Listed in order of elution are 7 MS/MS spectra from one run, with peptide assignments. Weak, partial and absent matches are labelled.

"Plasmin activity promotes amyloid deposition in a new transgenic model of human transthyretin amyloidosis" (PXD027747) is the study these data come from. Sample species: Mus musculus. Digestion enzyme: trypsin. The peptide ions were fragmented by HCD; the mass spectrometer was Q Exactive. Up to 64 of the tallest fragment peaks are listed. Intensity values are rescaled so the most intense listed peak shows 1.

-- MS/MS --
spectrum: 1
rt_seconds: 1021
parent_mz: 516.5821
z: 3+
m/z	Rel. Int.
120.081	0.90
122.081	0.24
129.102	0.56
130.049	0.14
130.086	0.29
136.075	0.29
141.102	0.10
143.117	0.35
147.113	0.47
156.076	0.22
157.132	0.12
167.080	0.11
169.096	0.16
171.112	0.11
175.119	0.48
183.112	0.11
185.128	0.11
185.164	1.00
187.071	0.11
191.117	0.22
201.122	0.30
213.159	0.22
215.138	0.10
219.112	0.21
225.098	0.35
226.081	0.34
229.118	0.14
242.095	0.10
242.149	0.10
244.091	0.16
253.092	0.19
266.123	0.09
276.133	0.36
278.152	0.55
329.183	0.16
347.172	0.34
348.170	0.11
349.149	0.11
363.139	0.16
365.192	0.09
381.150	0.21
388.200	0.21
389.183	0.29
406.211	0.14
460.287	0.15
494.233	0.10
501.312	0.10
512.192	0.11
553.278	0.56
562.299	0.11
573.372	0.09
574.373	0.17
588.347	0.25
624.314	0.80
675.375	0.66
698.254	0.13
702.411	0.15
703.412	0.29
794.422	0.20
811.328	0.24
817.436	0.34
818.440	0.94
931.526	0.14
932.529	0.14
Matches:
1) LN[Deamidated]HQMEGLAFQMK 0.65
2) LNHQ[Deamidated]MEGLAFQMK 0.30
Precursor neutral mass: 1546.724 Da
Assignments under the best match: 120.081 F immonium | 624.314 y5 | 129.102 y1-H2O | 553.278 y4 | 278.152 y2 | 147.113 y1 | 347.172 internal-AFQ | 201.122 a2 | 389.183 y3-NH3 | 130.086 y1-NH3 | 811.328 b7 | 381.150 internal-N[Deamidated]HQ | 388.200 y3-H2O | 794.422 y7 | 229.118 b2 | 406.211 y3 | 349.149 b3-NH3 | 348.170 b3-H2O | 512.192 internal-N[Deamidated]HQM | 494.233 b4 | 242.149 internal-GLA

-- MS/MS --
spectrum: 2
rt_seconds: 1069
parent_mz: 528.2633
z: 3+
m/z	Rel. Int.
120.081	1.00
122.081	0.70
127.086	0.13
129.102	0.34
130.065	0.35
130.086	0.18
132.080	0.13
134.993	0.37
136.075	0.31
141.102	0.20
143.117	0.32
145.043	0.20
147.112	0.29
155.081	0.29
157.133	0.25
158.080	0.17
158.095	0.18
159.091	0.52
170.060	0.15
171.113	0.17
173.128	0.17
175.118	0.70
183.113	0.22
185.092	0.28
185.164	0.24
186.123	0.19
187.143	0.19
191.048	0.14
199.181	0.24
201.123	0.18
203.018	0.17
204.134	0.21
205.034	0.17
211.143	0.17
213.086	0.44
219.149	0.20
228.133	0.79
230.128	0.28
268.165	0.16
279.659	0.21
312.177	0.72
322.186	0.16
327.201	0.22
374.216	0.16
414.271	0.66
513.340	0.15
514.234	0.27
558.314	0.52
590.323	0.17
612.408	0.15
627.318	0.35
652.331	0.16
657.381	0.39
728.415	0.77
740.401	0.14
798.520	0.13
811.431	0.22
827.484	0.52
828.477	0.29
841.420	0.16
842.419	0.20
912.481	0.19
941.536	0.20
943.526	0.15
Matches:
1) CSPDPGLTALLSDHR via the M+1 peak 0.99
Precursor neutral mass: 1581.768 Da (M+1 peak)
Assignments: 312.177 y2 | 175.118 y1 | 627.318 y5 | 514.234 y4 | 811.431 y7 | 912.481 y8 | 158.095 y1-NH3 | 590.323 y11++ | 191.048 b2 | 740.401 y6

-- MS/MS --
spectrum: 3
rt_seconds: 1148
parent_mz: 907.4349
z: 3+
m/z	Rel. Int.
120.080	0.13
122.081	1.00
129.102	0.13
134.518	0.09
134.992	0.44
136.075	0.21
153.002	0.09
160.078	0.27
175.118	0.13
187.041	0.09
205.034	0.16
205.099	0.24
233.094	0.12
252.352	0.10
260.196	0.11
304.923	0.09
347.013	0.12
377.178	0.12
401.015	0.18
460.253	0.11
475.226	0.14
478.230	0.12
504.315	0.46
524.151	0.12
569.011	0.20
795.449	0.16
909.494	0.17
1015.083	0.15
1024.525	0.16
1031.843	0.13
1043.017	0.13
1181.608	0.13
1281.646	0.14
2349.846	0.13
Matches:
1) MTPSGYTLDQCIQTGVDNPGHPFIK via the M+1 peak 0.90
Precursor neutral mass: 2719.283 Da (M+1 peak)
Assignments: 504.315 y4 | 205.099 a2 | 136.075 Y immonium | 909.494 y8 | 1024.525 y9 | 795.449 y7 | 1281.646 y12 | 129.102 y1-H2O | 120.080 F immonium | 233.094 b2 | 260.196 y2

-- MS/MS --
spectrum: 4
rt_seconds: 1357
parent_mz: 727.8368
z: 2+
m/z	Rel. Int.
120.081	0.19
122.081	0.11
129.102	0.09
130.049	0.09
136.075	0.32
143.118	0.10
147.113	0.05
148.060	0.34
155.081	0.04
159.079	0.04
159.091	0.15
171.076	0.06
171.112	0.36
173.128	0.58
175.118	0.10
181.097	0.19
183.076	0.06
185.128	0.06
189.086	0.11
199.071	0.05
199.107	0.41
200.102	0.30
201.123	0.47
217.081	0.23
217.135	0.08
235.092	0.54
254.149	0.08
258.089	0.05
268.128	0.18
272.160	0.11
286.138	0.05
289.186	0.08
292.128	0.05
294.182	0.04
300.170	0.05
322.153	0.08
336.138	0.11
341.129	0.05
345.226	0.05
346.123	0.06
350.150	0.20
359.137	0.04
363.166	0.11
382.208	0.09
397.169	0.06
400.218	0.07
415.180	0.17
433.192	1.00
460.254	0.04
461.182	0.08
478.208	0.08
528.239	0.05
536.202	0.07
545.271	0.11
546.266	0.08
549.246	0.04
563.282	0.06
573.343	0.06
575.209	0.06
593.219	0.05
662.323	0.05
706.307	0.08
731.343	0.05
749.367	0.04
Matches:
1) SIAQYWLGCPTSE 0.99
Precursor neutral mass: 1453.659 Da | Specificity: one end was not made by the enzyme
Assignments: 433.192 y4 | 173.128 a2 | 235.092 y2 | 201.123 b2 | 199.107 internal-PT | 171.112 internal-LG | 148.060 y1 | 136.075 Y immonium | 200.102 internal-AQ | 217.081 y2-H2O | 350.150 internal-YW | 181.097 internal-PT-H2O | 268.128 internal-PTS-H2O | 415.180 y4-H2O | 159.091 W immonium | 272.160 b3 | 336.138 y3 | 545.271 b5-H2O | 363.166 internal-AQY | 189.086 internal-TS | 143.118 internal-LG-CO | 382.208 b4-H2O | 130.049 y1-H2O | 706.307 y7 | 478.208 internal-QYW | 254.149 b3-H2O | 322.153 internal-YW-CO | 536.202 y5 | 400.218 b4 | 185.128 internal-IA | 171.076 internal-TS-H2O | 563.282 b5 | 575.209 y6-H2O | 593.219 y6 | 731.343 b6-H2O | 286.138 internal-PTS | 292.128 internal-QY | 300.170 internal-WL | 258.089 internal-GCP | 749.367 b6 | 359.137 internal-GCPT | 549.246 internal-AQYW

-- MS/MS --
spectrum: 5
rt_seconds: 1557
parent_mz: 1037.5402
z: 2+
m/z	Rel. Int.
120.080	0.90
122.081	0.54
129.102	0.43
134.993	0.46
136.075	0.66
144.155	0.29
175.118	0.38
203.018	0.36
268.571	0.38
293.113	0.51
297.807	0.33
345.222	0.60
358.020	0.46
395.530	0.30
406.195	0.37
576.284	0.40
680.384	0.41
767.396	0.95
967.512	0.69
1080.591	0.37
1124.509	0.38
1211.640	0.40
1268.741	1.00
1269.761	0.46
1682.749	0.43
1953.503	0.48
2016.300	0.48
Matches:
1) EYIVDLEMLTVSSIGTFR via the M+1 peak 0.90
Precursor neutral mass: 2073.066 Da (M+1 peak)
Assignments: 767.396 y7 | 120.080 F immonium | 967.512 y9 | 136.075 Y immonium | 293.113 b2 | 680.384 y6 | 1211.640 y11 | 175.118 y1 | 406.195 b3 | 1080.591 y10

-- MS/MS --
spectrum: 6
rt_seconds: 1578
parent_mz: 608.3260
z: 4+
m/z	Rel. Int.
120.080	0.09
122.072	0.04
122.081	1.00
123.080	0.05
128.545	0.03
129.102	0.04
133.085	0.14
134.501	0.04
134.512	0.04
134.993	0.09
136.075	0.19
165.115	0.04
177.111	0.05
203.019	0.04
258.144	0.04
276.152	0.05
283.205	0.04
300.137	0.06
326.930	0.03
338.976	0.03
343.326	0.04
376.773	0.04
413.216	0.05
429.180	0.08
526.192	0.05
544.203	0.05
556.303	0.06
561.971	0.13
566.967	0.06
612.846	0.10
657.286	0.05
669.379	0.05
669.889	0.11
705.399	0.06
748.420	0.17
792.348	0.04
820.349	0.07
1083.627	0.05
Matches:
1) LPCVEDYLSAILNRVCLLHEK via the M+2 peak 0.90
Precursor neutral mass: 2429.275 Da (M+2 peak)
Assignments: 136.075 Y immonium | 748.420 y13++ | 612.846 y10++ | 429.180 internal-PCVE | 820.349 b7 | 300.137 internal-PCV | 556.303 y9++ | 413.216 b4 | 657.286 b6 | 544.203 internal-PCVED | 669.379 y11++ | 276.152 y2 | 129.102 y1-H2O | 792.348 a7 | 258.144 y2-H2O

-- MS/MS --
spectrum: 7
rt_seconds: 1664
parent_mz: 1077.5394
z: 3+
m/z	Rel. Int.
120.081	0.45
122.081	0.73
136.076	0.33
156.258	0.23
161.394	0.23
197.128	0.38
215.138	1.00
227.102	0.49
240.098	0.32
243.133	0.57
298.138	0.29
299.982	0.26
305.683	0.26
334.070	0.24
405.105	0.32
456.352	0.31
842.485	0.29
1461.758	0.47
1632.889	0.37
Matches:
1) ELACDDPEAEQVALLAVDYLNNHLLQGFK via the M+2 peak 0.60
Precursor neutral mass: 3229.596 Da (M+2 peak)
Assignments: 215.138 a2 | 243.133 b2 | 227.102 internal-PE | 1461.758 y12 | 120.081 F immonium | 136.076 Y immonium | 405.105 internal-ACDD | 842.485 y7 | 298.138 internal-PEA | 334.070 internal-CDD